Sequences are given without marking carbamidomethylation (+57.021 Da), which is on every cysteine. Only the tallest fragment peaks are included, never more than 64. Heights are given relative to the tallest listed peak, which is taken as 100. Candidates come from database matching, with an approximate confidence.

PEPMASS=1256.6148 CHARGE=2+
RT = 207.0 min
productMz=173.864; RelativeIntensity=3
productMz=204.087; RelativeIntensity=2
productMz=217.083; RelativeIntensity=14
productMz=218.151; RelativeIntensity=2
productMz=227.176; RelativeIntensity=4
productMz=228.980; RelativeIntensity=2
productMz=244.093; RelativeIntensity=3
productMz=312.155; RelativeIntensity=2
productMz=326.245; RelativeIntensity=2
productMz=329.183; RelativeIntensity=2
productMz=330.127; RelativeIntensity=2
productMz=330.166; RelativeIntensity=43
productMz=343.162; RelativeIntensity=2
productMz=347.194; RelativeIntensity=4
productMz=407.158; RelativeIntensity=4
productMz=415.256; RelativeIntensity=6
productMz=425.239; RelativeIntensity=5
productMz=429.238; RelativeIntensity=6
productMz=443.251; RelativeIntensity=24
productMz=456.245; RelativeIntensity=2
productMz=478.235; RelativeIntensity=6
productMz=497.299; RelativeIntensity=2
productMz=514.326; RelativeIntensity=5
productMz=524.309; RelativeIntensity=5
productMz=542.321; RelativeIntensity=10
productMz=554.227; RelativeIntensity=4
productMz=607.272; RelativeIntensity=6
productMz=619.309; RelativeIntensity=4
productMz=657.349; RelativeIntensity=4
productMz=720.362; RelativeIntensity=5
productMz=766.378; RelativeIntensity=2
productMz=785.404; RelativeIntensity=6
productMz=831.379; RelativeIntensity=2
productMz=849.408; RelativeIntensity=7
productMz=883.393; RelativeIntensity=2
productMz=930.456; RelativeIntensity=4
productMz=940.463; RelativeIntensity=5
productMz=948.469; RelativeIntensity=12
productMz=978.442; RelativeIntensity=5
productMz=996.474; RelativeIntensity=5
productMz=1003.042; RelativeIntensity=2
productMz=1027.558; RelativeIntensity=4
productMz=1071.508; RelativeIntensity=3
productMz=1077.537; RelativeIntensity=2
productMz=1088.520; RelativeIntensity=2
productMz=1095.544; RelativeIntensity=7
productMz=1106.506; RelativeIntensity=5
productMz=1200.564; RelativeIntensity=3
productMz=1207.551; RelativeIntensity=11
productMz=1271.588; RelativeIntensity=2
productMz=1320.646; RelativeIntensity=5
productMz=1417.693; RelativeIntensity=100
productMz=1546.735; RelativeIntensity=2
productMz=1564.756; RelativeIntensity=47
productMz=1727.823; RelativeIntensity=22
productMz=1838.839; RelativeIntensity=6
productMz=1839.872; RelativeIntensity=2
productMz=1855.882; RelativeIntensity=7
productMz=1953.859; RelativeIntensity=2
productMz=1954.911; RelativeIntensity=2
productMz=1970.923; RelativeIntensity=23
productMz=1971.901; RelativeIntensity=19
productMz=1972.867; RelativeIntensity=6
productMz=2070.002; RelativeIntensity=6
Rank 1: SELLVDQYFPLTQEELEMEAK, confident
Mods: none | Formula: C112H174N24O39S | Mass error: +2.4 ppm | Cleavages seen: 18 of 20 | Protein: Perilipin-2 (Plin2, P43883) | Taxon: Mus musculus | Precursor neutral mass: 2511.215 Da | Stretches of unproven order: S1-E2, A20-K21
Assignments: 1417.693 is y12, 1564.756 is y13, 330.166 is b3, 443.251 is b4, 1970.923 is y16, 1727.823 is y14, 217.083 is b2, 948.469 is b8, 1207.551 is y10, 542.321 is b5, 1095.544 is b9, 849.408 is y7, 1855.882 is y15, 607.272 is y5, 1838.839 is y15-NH3, 2070.002 is y17, 785.404 is b7, 478.235 is y4, 415.256 is a4, 720.362 is y6, 1320.646 is y11, 524.309 is b5-H2O, 978.442 is y8, 514.326 is a5, 425.239 is b4-H2O, 1106.506 is y9, 657.349 is b6, 930.456 is b8-H2O, 347.194 is y3, 554.227 is internal DQYF, 407.158 is internal DQY, 227.176 is internal LL, 244.093 is internal DQ, 1546.735 is y13-H2O, 218.151 is y2, 343.162 is internal VDQ, 329.183 is y3-H2O, 312.155 is b3-H2O, 326.245 is internal LLV, 1077.537 is b9-H2O, 456.245 is internal LVDQ

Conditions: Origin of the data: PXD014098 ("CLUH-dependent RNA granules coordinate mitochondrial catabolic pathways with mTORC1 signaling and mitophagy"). The material is from Mus musculus. Sample conditions: material: primary hepatocytes; genotype: liver-specific Cluh knockout. Proteins were proteolysed with trypsin. Instrument = Q Exactive; fragmentation = HCD.